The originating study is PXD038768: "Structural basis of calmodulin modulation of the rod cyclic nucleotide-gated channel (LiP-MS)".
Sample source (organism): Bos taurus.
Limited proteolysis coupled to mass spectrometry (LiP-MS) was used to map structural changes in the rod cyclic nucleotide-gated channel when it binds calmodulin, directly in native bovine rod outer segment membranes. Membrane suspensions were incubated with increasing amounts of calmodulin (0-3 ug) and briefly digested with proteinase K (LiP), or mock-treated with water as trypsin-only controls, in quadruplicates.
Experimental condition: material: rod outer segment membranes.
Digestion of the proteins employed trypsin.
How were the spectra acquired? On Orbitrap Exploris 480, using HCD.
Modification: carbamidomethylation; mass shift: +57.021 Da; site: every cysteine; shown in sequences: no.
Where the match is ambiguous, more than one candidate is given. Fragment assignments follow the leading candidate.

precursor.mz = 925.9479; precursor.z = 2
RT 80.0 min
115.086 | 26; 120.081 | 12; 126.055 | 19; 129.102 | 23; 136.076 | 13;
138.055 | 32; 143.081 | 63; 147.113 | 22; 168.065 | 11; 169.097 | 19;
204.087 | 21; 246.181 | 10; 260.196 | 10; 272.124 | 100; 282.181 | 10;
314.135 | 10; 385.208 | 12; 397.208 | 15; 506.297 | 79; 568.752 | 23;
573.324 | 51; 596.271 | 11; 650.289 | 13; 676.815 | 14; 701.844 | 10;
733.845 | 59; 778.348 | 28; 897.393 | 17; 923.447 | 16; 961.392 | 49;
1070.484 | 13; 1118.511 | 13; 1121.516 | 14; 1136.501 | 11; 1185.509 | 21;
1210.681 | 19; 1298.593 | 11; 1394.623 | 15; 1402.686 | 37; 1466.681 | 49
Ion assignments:
147.113 → y1 +K
246.181 → y2 +V
506.297 → y4 +PY
923.447 → y9
1070.484 → y10 +M[Oxidation]
1185.509 → y11 +D
1298.593 → y12 +L
1466.681 → y14 +PA
733.845 → y14++
143.081 → b2 +AA
272.124 → b3 +E
385.208 → b4 +L
129.102 → y1-H2O
1121.516 → y11-CH4SO
1402.686 → y14-CH4SO
701.844 → y14-CH4SO++
115.086 → a2
169.097 → internal PA
282.181 → internal LPA
397.208 → internal PALD
136.076 → Imm-Y
Matches:
  AAELPALDM[Oxidation]GGTSDPYVK: 99%
Mods: oxidation on M9
Monoisotopic mass: 1849.8768 Da
Error: +2.4 ppm
Matched intensity: 62%
Bond coverage: 10 of 17
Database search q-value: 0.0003
Neutral mass: 1849.881 Da
Termini: one end was not made by the enzyme
Order not shown by the fragments: P5-A6, G10-D14, P15-Y16